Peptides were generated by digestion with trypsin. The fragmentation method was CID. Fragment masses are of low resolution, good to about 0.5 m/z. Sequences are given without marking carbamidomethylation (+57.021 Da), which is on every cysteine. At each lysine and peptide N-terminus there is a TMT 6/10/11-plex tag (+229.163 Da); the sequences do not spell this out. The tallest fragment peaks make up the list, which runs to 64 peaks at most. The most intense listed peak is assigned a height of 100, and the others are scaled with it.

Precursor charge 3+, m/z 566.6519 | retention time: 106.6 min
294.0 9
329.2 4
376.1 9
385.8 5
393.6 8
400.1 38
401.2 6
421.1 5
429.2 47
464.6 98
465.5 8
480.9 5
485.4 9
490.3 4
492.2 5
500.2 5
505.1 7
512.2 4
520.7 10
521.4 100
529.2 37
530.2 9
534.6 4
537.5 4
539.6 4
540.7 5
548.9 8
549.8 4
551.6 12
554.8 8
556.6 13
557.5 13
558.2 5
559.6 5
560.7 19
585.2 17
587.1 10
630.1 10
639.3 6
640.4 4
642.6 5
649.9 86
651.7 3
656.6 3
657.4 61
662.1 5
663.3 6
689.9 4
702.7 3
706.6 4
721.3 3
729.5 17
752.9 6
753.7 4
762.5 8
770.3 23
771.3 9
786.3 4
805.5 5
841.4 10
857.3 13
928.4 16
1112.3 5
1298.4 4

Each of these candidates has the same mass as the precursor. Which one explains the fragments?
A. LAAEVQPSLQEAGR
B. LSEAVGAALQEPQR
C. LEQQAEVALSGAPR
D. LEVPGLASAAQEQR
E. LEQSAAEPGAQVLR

B, which is LSEAVGAALQEPQR. Count of matched b and y ions: 6 for A, 17 for B, 7 for C, 2 for D and 3 for E.

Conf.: confident
Assignments: 521.4 (b9++), 464.6 (b8++), 649.9 (b11++), 657.4 (y5), 429.2 (b7++), 400.1 (y3), 529.2 (y4), 770.3 (y6), 560.7 (precursor-H2O+++), 729.5 (b5), 585.2 (b10++), 928.4 (b8), 857.3 (b7), 841.4 (y7), 630.1 (b4), 485.4 (y9++), 530.2 (y4 iso1), 771.3 (y6 iso1), 762.5 (b13++), 401.2 (y3 iso1), 639.3 (y5-H2O), 421.1 (y7++), 329.2 (y5++), 786.3 (b6), 534.6 (y10++)